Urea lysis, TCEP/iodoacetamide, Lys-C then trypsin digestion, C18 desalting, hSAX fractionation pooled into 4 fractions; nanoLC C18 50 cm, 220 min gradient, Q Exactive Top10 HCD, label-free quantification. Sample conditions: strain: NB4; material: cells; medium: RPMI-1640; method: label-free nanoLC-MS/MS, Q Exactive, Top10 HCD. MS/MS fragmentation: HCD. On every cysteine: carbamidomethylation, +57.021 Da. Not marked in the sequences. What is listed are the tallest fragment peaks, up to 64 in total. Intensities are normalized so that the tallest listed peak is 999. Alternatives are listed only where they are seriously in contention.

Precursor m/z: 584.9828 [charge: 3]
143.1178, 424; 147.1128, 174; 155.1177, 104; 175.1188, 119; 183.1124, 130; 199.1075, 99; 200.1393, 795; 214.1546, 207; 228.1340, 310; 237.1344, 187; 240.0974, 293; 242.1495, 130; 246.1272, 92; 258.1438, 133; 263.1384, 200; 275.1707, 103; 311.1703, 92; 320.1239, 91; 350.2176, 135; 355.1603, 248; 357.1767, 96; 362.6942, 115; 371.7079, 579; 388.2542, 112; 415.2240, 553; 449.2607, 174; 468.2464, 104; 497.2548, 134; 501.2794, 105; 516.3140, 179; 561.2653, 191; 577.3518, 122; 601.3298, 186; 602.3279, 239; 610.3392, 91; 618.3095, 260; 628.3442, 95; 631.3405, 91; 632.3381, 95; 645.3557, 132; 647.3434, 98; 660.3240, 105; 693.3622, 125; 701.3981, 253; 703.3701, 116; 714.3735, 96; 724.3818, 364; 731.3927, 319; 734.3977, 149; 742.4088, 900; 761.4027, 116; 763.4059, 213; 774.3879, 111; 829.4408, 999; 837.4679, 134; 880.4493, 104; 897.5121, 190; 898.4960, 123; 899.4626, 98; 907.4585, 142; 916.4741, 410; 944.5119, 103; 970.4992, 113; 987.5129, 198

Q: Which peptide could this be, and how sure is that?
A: {"NIVHLM[+15.9949]LSSPEQIQK": "confident, 99%"}

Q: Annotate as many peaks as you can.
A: 829.4408: y7+ | 742.4088: y6+ | 200.1393: a2+ | 371.7079: y6++ | 415.2240: y7++ | 916.4741: y8+ | 724.3818: b6+ | 228.1340: b2+ | 355.1603: internal-PEQ | 763.4059: y13++ | 214.1546: internal-QI-CO | 237.1344: internal-VH | 516.3140: y4+ | 147.1128: y1+ | 350.2176: internal-IVH | 837.4679: b7+ | 497.2548: internal-VHLM[+15.9949] | 258.1438: y2-NH3+ | 645.3557: y5+ | 242.1495: internal-QI | 362.6942: b6++ | 388.2542: y3+ | 468.2464: internal-PEQI | 275.1707: y2+

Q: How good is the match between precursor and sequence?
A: Calculated m/z 584.9819 implies an error of +1.5 ppm.